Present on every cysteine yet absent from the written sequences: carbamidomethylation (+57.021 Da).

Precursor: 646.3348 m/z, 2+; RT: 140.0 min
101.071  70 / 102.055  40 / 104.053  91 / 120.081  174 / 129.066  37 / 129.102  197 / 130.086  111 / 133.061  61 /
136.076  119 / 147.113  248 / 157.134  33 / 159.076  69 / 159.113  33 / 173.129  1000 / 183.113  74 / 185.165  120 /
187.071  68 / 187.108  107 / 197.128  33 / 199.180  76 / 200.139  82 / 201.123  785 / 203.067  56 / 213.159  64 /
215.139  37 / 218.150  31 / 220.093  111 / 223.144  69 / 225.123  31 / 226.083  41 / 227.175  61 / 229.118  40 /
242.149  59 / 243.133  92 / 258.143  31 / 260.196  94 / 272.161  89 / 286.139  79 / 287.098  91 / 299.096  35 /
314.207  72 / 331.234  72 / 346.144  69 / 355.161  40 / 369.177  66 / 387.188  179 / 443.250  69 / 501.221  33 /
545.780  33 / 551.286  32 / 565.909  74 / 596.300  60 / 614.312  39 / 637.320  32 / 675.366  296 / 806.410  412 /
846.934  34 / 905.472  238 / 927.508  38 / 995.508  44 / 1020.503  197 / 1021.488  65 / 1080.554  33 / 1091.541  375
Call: SLADVMSEQLAK
Conf.: 0.99
Modifications: none | Calculated monoisotopic mass: 1290.6490 Da | Explained intensity: 69% | Measured neutral mass: 1290.655 Da | Order not fixed by the main ion series: S1-L2, S7-Q9
Peak assignments: [(101.071, "imm. Q"), (102.055, "imm. E"), (104.053, "imm. M"), (129.102, "y1-H2O+"), (130.086, "y1-NH3+"), (147.113, "y1+"), (159.076, "internal-AD-CO"), (173.129, "a2+"), (183.113, "b2-H2O+"), (187.071, "internal-AD"), (200.139, "y2-H2O+"), (201.123, "b2+"), (218.150, "y2+"), (242.149, "internal-QL"), (272.161, "b3+"), (286.139, "internal-ADV"), (314.207, "y3-NH3+"), (331.234, "y3+"), (346.144, "internal-DVM"), (369.177, "b4-H2O+"), (387.188, "b4+"), (675.366, "y6+"), (806.410, "y7+"), (905.472, "y8+"), (1020.503, "y9+"), (1091.541, "y10+")]

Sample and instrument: Derived from Homo sapiens. Experimental condition: material: colorectal tissue, microdissected cells (FFPE); clinical group: adenoma. Fragmentation | HCD.